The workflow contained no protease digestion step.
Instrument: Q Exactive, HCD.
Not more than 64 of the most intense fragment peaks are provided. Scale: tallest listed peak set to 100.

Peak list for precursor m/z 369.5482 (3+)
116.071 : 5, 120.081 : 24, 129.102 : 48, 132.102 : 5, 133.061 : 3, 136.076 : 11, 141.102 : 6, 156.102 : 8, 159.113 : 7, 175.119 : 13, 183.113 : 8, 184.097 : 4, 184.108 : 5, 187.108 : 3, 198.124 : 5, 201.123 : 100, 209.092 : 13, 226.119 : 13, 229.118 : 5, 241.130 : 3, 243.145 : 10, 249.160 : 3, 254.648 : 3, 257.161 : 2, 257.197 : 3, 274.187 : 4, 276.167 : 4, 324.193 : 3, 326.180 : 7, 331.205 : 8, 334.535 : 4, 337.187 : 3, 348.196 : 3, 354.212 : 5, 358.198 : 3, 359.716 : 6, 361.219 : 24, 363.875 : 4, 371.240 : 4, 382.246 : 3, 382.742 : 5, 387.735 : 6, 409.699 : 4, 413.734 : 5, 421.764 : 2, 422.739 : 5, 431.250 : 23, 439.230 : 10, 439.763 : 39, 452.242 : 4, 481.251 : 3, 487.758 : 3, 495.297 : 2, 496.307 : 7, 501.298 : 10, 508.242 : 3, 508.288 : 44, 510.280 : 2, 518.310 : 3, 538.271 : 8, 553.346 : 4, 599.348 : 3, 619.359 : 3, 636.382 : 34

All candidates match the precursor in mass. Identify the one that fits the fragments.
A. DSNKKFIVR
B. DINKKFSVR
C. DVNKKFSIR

B

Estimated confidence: almost certain
Annotation:
175.119  y1
274.187  y2
361.219  y3
508.288  y4
254.648  y4^2
636.382  y5
382.742  y6^2
439.763  y7^2
496.307  y8^2
331.205  y8^3
229.118  b2
599.348  b5
257.161  y2-NH3
619.359  y5-NH3
431.250  y7-NH3^2
201.123  a2
363.875  precursor-NH3^3
159.113  int. SV-CO
187.108  int. SV
243.145  int. NK
257.197  int. KK
371.240  int. NKK
518.310  int. NKKF
120.081  imm(F)